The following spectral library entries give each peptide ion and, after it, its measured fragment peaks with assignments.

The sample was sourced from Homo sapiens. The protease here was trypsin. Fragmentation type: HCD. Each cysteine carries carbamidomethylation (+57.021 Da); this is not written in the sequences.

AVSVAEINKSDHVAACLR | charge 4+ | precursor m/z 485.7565
mz = 129.102 rel_int = 100;
mz = 143.118 rel_int = 83 id = a2;
mz = 159.112 rel_int = 82;
mz = 120.081 rel_int = 56;
mz = 590.307 rel_int = 55 id = y5;
mz = 136.075 rel_int = 48;
mz = 175.119 rel_int = 41 id = y1;
mz = 110.071 rel_int = 37 id = imm H;
mz = 288.202 rel_int = 34 id = y2;
mz = 826.439 rel_int = 26 id = y7;
mz = 187.108 rel_int = 26;
mz = 1028.492 rel_int = 26 id = y9;
mz = 559.314 rel_int = 25;
mz = 689.377 rel_int = 24 id = y6;
mz = 201.086 rel_int = 24;
mz = 171.111 rel_int = 24 id = b2;
mz = 200.139 rel_int = 21;
mz = 102.055 rel_int = 20 id = imm E;
mz = 513.278 rel_int = 19;
mz = 251.102 rel_int = 18;
mz = 519.270 rel_int = 18 id = y4;
mz = 215.138 rel_int = 16;
mz = 147.113 rel_int = 16;
mz = 130.086 rel_int = 15;
mz = 191.117 rel_int = 14;
mz = 173.092 rel_int = 13;
mz = 941.458 rel_int = 12 id = y8;
mz = 209.091 rel_int = 12;
mz = 226.118 rel_int = 8;
mz = 197.128 rel_int = 7;
mz = 326.133 rel_int = 7;
mz = 155.081 rel_int = 7;
mz = 827.430 rel_int = 7;
mz = 626.356 rel_int = 7;
mz = 476.280 rel_int = 7;
mz = 197.092 rel_int = 6;
mz = 114.091 rel_int = 6;
mz = 143.081 rel_int = 6;
mz = 258.144 rel_int = 6 id = b3;
mz = 199.181 rel_int = 6
Confidence: 0.99

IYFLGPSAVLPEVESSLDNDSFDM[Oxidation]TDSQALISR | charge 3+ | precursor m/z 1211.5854
mz = 262.151 rel_int = 100 id = y2;
mz = 375.235 rel_int = 61 id = y3;
mz = 948.520 rel_int = 38 id = b9;
mz = 424.222 rel_int = 36 id = b3;
mz = 1061.606 rel_int = 35 id = b10;
mz = 488.319 rel_int = 35 id = y4;
mz = 559.356 rel_int = 34 id = y5;
mz = 277.154 rel_int = 31 id = b2;
mz = 774.445 rel_int = 28 id = y7;
mz = 990.518 rel_int = 24 id = y9;
mz = 1252.589 rel_int = 21 id = y11;
mz = 455.214 rel_int = 20 id = int(PEVE);
mz = 889.475 rel_int = 20 id = y8;
mz = 175.119 rel_int = 19 id = y1;
mz = 1286.579 rel_int = 15 id = y23^2+;
mz = 227.102 rel_int = 15 id = int(PE);
mz = 1137.559 rel_int = 15 id = y10;
mz = 525.304 rel_int = 15;
mz = 1287.548 rel_int = 14;
mz = 1486.684 rel_int = 14 id = y13;
mz = 249.160 rel_int = 13 id = a2;
mz = 1188.582 rel_int = 13 id = y11-CH4SO;
mz = 468.280 rel_int = 12 id = int(PSAVL);
mz = 930.509 rel_int = 12 id = b9-H2O;
mz = 849.453 rel_int = 11 id = b8;
mz = 1399.654 rel_int = 11 id = y12;
mz = 481.243 rel_int = 10 id = int(YFLG);
mz = 687.414 rel_int = 10 id = y6;
mz = 1043.595 rel_int = 10 id = b10-H2O;
mz = 1086.461 rel_int = 10;
mz = 1073.564 rel_int = 10 id = y10-CH4SO;
mz = 638.387 rel_int = 10;
mz = 412.219 rel_int = 9;
mz = 326.171 rel_int = 9 id = int(PEV);
mz = 1278.561 rel_int = 9;
mz = 594.328 rel_int = 9 id = b5;
mz = 835.432 rel_int = 9;
mz = 355.198 rel_int = 9 id = int(LGPS);
mz = 136.076 rel_int = 8 id = imm Y;
mz = 1254.571 rel_int = 8 id = y23-CH4SO^2+
Confidence: 0.99

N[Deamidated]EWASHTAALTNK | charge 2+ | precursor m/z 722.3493
mz = 159.093 rel_int = 100 id = imm W;
mz = 129.103 rel_int = 59 id = y1-H2O;
mz = 136.077 rel_int = 49;
mz = 942.497 rel_int = 43 id = y9;
mz = 261.157 rel_int = 42 id = y2;
mz = 362.204 rel_int = 42 id = y3;
mz = 718.406 rel_int = 40 id = y7;
mz = 226.120 rel_int = 34;
mz = 855.469 rel_int = 34 id = y8;
mz = 502.195 rel_int = 28 id = b4;
mz = 240.099 rel_int = 28;
mz = 969.409 rel_int = 26 id = b9;
mz = 209.093 rel_int = 25;
mz = 1013.534 rel_int = 25 id = y10;
mz = 292.131 rel_int = 24;
mz = 386.136 rel_int = 24;
mz = 130.087 rel_int = 22 id = y1-NH3;
mz = 546.326 rel_int = 21 id = y5;
mz = 217.083 rel_int = 19 id = a2;
mz = 147.114 rel_int = 14 id = y1;
mz = 431.157 rel_int = 14 id = b3;
mz = 225.100 rel_int = 13 id = int(SH);
mz = 809.920 rel_int = 13;
mz = 880.360 rel_int = 13 id = b8-H2O;
mz = 244.130 rel_int = 13 id = y2-NH3;
mz = 617.363 rel_int = 13 id = y6;
mz = 403.163 rel_int = 12 id = a3;
mz = 245.079 rel_int = 12 id = b2;
mz = 337.024 rel_int = 11;
mz = 951.400 rel_int = 11 id = b9-H2O;
mz = 726.290 rel_int = 9 id = b6;
mz = 462.753 rel_int = 9 id = y9-H2O^2+;
mz = 838.454 rel_int = 9 id = y8-NH3;
mz = 475.290 rel_int = 9 id = y4;
mz = 592.328 rel_int = 9;
mz = 652.346 rel_int = 9;
mz = 898.379 rel_int = 9 id = b8;
mz = 745.889 rel_int = 8;
mz = 129.067 rel_int = 8;
mz = 996.532 rel_int = 8
Confidence: 0.99

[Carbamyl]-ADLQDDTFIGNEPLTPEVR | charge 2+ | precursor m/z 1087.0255
mz = 500.283 rel_int = 100 id = y4;
mz = 1111.575 rel_int = 64 id = y10;
mz = 811.468 rel_int = 61 id = y7;
mz = 274.187 rel_int = 31 id = y2;
mz = 343.161 rel_int = 29 id = b3;
mz = 1224.661 rel_int = 26 id = y11;
mz = 175.119 rel_int = 21 id = y1;
mz = 1043.532 rel_int = 20;
mz = 601.332 rel_int = 19 id = y5;
mz = 1371.725 rel_int = 17 id = y12;
mz = 315.166 rel_int = 15 id = a3;
mz = 802.323 rel_int = 14 id = b7;
mz = 1702.831 rel_int = 12 id = y15;
mz = 442.156 rel_int = 12;
mz = 483.256 rel_int = 11 id = y4-NH3;
mz = 471.220 rel_int = 10 id = b4;
mz = 230.077 rel_int = 10 id = b2;
mz = 1069.509 rel_int = 10;
mz = 784.311 rel_int = 9 id = b7-H2O;
mz = 1472.803 rel_int = 9;
mz = 940.505 rel_int = 8 id = y8;
mz = 670.268 rel_int = 8;
mz = 1587.804 rel_int = 8 id = y14;
mz = 357.178 rel_int = 7 id = int(DLQ);
mz = 242.150 rel_int = 7 id = int(LQ);
mz = 1054.564 rel_int = 6 id = y9;
mz = 359.121 rel_int = 6 id = int(QDD);
mz = 931.389 rel_int = 5 id = b8-H2O;
mz = 244.093 rel_int = 5 id = int(QD);
mz = 586.250 rel_int = 5 id = b5;
mz = 227.103 rel_int = 5 id = int(EP);
mz = 201.124 rel_int = 5;
mz = 688.284 rel_int = 5;
mz = 741.311 rel_int = 5;
mz = 793.460 rel_int = 4 id = y7-H2O;
mz = 561.270 rel_int = 4;
mz = 1094.560 rel_int = 4;
mz = 425.252 rel_int = 4;
mz = 555.244 rel_int = 4;
mz = 1093.573 rel_int = 4 id = y10-H2O
Confidence: 0.99